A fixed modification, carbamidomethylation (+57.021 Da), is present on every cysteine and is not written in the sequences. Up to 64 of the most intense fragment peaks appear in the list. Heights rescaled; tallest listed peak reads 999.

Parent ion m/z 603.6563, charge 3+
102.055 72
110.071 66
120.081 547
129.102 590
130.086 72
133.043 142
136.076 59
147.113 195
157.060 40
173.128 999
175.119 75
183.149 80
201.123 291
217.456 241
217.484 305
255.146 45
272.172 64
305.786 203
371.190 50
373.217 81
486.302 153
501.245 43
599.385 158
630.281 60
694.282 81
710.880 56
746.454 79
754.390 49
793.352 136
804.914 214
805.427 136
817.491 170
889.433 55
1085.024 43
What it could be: {"SLTSCLDSKAFLLTPR": "99%"}
PTMs: only the fixed ones | Formula: C79H133N21O25S | Intensity explained: 56% | Bonds covered: 10 of 15 | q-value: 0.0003 | Precursor neutral mass: 1807.947 Da
Peak labels: immonium F at 120.081 | immonium C(cam) at 133.043 | a2 at 173.128 | y1 at 175.119 | b2 at 201.123 | y2-NH3 at 255.146 | y2 at 272.172 | b4-H2O at 371.190 | y3 at 373.217 | y4 at 486.302 | y5 at 599.385 | y12^2 at 710.880 | y6 at 746.454 | y13^2 at 754.390 | y14^2 at 804.914 | y7 at 817.491

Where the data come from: The sample was prepared from Homo sapiens. Sample conditions: material: HDL from plasma; clinical group: healthy control (potential kidney donor). The proteins had been digested by trypsin. MS/MS acquired on Q Exactive.